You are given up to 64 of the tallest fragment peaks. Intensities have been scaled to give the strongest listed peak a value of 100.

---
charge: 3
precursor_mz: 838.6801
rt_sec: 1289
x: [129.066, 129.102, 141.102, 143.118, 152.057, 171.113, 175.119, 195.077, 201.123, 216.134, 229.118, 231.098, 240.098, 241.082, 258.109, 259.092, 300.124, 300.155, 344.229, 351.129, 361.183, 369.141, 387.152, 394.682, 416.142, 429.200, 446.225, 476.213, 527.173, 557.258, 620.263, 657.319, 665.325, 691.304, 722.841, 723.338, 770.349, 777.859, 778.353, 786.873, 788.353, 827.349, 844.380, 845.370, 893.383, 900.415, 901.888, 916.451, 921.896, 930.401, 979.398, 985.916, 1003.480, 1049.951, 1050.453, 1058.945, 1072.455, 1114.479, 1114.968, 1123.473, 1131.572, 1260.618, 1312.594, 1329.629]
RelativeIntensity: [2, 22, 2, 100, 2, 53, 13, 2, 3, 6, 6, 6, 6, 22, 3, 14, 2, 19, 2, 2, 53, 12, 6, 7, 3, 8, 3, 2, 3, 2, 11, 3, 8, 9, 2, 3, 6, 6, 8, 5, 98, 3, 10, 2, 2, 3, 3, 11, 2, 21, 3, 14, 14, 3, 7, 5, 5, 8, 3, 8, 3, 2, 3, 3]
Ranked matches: {"AVEEQGDDQDS(ph)EKSKPAGSDGER": "99%"}
PTMs: phosphorylation on S11
Chemical formula: C95H153N30O48P
Monoisotopic mass: 2513.0191 Da
Bonds covered: 14 of 22
From protein: Heterogeneous nuclear ribonucleoprotein U-like protein 2 (Hnrnpul2, Q00PI9)
Species: Mus musculus
Measured neutral mass: 2513.018 Da
Residues the ladder does not order: A1-V2, G6-S11, G18-S19, G21-E22
Fragment annotation: 143.118 (a2), 788.353 (y8), 171.113 (b2), 361.183 (y3), 241.082 (int EE-H2O), 930.401 (y18-H3PO4^2), 300.155 (b3), 259.092 (int EE), 1003.480 (y10), 175.119 (y1), 369.141 (int EEQ-H2O), 916.451 (y9), 620.263 (y6), 844.380 (y16-H3PO4^2), 691.304 (y7), 429.200 (b4), 665.325 (y13-H3PO4^2), 1123.473 (y21-H3PO4^2), 394.682 (y8^2), 240.098 (int EQ-H2O), 231.098 (int EE-CO), 770.349 (y8-H2O), 387.152 (int EEQ), 229.118 (int VE), 216.134 (int KS), 1058.945 (y20-H3PO4^2), 786.873 (y15-H3PO4^2), 901.888 (y17-H3PO4^2), 258.109 (int EQ), 416.142 (int QGDD), 723.338 (y14-H3PO4^2 13C), 1131.572 (y11), 201.123 (int VE-CO), 979.398 (y18^2), 1329.629 (y13-H3PO4), 827.349 (y15-NH3^2), 557.258 (b5), 1260.618 (y12), 344.229 (int KSK), 129.066 (int AG), 476.213 (y4), 722.841 (y14-H3PO4^2)

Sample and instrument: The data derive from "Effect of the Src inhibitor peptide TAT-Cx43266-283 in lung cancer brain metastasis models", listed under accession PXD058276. Sample: Mus musculus. The study tests whether the Src inhibitor peptide TAT-Cx43266-283 acts against lung cancer brain metastasis, using cancer stem cells from the murine LLC lung cancer line in vitro and as intracranial implants in immunocompetent mice. Phosphoproteomics of cells or brain tumour tissue was used to find signalling pathways changed by the peptide. Lysis in 8 M urea/HEPES with phosphatase inhibitors, reduction with DTT, alkylation with iodoacetamide, immobilized trypsin digestion, AssayMAP Bravo desalting and TiO2 phosphopeptide enrichment; LC-MS/MS on a Q Exactive. The sample: extract: phosphopeptides (titanium dioxide enrichment). The sample was digested using trypsin. The peptides were measured on Q Exactive.